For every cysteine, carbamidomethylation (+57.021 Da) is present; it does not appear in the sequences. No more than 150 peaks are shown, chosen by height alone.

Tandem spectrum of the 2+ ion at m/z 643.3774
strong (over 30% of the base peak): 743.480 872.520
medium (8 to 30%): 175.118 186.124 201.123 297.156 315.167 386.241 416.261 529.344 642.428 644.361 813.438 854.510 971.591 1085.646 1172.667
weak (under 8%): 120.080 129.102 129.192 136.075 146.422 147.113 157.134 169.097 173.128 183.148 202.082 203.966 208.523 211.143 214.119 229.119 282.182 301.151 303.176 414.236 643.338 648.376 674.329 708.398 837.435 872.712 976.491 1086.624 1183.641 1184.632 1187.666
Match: LSNVETILLQR (confidence 0.99)
Formula: C56H100N16O18; Theoretical neutral mass: 1284.7402 Da; Share of listed intensity explained: 76%; Cleavages seen: 9 of 10; Residues the ladder does not order: T6-I7
What each peak is:
| m/z | ion |
|---|---|
| 872.520 | y7 |
| 743.480 | y6 |
| 971.591 | y8 |
| 1172.667 | y10 |
| 529.344 | y4 |
| 315.167 | b3 |
| 1085.646 | y9 |
| 854.510 | y7-H2O |
| 186.124 | int(NV-CO) |
| 416.261 | y3 |
| 297.156 | b3-H2O |
| 175.118 | y1 |
| 386.241 | a4 |
| 201.123 | b2 |
| 202.082 | int(SN) |
| 303.176 | y2 |
| 173.128 | a2 |
| 214.119 | int(NV) |
| 414.236 | b4 |
| 301.151 | int(SNV) |
| 229.119 | int(VE) |

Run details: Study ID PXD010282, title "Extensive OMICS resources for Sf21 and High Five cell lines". Species listed for the study: Spodoptera frugiperda and Trichoplusia ni. Enzyme: trypsin. Charge deconvolution was applied to those fragments whose charge was readable.